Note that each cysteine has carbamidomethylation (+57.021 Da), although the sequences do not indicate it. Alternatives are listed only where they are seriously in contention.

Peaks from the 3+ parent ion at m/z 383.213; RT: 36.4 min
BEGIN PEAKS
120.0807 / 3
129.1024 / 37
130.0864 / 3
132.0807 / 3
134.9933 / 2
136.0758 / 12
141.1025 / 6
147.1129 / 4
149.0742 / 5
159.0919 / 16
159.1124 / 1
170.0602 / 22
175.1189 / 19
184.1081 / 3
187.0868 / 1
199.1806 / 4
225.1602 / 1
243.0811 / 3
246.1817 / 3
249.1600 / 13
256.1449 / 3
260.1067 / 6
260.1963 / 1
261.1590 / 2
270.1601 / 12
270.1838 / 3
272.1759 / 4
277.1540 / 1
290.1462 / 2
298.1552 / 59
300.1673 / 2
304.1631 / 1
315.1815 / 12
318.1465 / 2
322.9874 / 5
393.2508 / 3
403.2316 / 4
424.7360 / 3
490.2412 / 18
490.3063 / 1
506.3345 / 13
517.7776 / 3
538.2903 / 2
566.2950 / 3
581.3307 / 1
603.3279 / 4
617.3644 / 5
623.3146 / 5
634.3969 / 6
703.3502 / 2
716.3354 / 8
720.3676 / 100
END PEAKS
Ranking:
* IWKPGYLDR (0.99)
Chemical formula: C55H82N14O13
Bonds covered: 8 of 8
Taxon: Homo sapiens
Fragment matches:
136.0758: imm(Y)
159.0919: imm(W)
175.1189: y1
272.1759: a2
290.1462: y2
300.1673: b2
318.1465: PGY internal
403.2316: y3
424.7360: y7²⁺
517.7776: y8²⁺
566.2950: y4
623.3146: y5
720.3676: y6

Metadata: The sample is from Homo sapiens. Method used for fragmentation: HCD.